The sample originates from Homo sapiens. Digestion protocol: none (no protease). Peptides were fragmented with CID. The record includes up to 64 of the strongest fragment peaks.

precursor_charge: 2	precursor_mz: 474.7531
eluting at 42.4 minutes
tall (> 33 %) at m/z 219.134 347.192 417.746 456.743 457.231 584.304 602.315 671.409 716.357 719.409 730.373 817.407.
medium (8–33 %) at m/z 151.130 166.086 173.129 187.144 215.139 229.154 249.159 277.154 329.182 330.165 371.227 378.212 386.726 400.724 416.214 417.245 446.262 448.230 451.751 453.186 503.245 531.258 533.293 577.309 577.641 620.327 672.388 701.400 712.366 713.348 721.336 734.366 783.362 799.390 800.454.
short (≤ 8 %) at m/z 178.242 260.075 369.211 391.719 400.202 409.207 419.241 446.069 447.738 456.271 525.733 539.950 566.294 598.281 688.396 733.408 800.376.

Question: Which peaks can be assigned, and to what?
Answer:
219.134	y2
347.192	y3
446.262	y4
533.293	y5
620.327	y6
734.366	y7
215.139	b2
329.182	b3
416.214	b4
503.245	b5
602.315	b6
730.373	b7
817.407	b8
330.165	y3-NH3
716.357	y7-H2O
584.304	b6-H2O
712.366	b7-H2O
713.348	b7-NH3
799.390	b8-H2O
800.376	b8-NH3
187.144	a2

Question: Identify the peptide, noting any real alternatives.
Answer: TLNSSVQSI
Posterior probability: 99%

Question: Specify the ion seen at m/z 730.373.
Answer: Ion b7 is the peak at m/z 730.373: the first 7 residues (TLNSSVQ), charge 1+.

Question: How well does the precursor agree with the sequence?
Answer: Against the calculated m/z of 474.7535, the error is -0.8 ppm.